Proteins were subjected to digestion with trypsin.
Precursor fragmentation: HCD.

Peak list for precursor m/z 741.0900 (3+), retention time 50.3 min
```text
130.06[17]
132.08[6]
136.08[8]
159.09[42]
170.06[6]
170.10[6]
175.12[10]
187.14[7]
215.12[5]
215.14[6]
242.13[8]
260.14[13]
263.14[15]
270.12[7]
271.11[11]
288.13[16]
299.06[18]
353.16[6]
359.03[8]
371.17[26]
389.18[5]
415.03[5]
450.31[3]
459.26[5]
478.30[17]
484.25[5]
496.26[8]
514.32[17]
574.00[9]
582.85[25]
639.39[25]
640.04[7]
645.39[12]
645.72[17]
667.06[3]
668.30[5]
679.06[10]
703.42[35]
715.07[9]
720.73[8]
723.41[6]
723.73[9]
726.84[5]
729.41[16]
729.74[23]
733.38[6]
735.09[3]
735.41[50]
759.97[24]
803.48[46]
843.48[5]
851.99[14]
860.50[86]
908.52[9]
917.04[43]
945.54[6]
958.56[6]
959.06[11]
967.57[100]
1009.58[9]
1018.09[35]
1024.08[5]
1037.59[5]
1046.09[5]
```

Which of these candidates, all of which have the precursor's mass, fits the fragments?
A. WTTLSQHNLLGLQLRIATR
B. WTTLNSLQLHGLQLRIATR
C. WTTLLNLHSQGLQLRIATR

WTTLNSLQLHGLQLRIATR, option B. Series b and y, matched ions: 9 for A, 14 for B and 9 for C.

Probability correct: 0.99
Annotation: 967.57 y17 2+; 860.50 y15 2+; 735.41 prec-NH3 3+; 803.48 y14 2+; 917.04 y16 2+; 159.09 Imm-W; 703.42 y12 2+; 1018.09 y18 2+; 371.17 b3-H2O; 639.39 y11 2+; 582.85 y10 2+; 759.97 y13 2+; 514.32 y9 2+; 288.13 b2; 851.99 y15-NH3 2+; 260.14 a2; 959.06 y17-NH3 2+; 175.12 y1; 679.06 y18 3+; 1009.58 y18-NH3 2+; 187.14 int. TL-CO; 270.12 b2-H2O; 215.14 int. TL; 958.56 y17-H2O 2+; 484.25 b4-H2O; 389.18 b3; 1024.08 b18 2+; 735.09 prec-H2O 3+